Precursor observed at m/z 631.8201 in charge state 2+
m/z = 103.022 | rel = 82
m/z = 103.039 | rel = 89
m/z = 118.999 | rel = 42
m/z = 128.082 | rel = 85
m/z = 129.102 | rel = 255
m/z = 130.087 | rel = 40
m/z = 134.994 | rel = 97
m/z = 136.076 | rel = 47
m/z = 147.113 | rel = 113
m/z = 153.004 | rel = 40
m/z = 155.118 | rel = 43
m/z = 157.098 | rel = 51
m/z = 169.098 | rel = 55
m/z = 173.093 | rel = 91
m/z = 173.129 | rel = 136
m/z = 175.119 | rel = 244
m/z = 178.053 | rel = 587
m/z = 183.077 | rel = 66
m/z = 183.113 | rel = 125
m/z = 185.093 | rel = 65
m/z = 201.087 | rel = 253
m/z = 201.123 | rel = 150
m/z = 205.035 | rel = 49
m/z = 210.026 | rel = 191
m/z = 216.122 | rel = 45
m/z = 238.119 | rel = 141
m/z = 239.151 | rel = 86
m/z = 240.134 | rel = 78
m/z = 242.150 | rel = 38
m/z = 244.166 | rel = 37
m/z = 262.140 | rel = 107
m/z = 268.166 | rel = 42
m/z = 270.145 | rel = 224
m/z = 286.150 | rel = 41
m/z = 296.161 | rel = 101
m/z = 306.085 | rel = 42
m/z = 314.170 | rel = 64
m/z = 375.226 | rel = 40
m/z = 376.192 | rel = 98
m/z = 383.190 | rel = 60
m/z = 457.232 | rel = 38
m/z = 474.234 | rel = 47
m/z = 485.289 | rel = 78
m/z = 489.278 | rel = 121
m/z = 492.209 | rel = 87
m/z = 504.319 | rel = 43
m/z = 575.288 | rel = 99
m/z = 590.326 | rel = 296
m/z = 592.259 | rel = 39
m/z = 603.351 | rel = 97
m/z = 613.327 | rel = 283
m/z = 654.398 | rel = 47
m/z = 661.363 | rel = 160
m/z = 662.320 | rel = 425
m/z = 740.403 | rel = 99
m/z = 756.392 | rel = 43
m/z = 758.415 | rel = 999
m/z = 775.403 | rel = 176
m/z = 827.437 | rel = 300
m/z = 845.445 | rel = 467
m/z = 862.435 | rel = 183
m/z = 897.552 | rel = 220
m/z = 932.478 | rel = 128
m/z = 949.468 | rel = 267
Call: EALSSISTGNQR
Confidence: high
Monoisotopic mass: 1261.6262 Da
Precursor mass error: -0.5 ppm
Bonds covered: 7 of 11
Protein match: rDNA transcriptional regulator POL5 (POL5, P39985)
Position in protein: 822-833
Taxon: Saccharomyces cerevisiae
Neutral mass: 1261.626 Da
Fragment ions: a(2) = 173.093, y(1) = 175.119, b(2)-H2O = 183.077, b(2) = 201.087, y(2)-NH3 = 286.150, b(3)-H2O = 296.161, b(3) = 314.170, b(4)-H2O = 383.190, y(5) = 575.288, y(6) = 662.320, y(7) = 775.403, y(8) = 862.435, y(9) = 949.468

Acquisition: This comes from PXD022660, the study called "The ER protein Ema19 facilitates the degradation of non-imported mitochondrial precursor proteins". Species listed for the study: Chlamydomonas reinhardtii and Saccharomyces cerevisiae. The sample: material: cell lysate; medium: full medium with 2% glucose; extract: GFP-Trap co-immunoprecipitation, on-bead tryptic digest. Digestion enzyme: trypsin. Data acquired on Q Exactive HF. These are deconvoluted peaks, so an ion of higher charge, the precursor included, can appear at its 1+ m/z.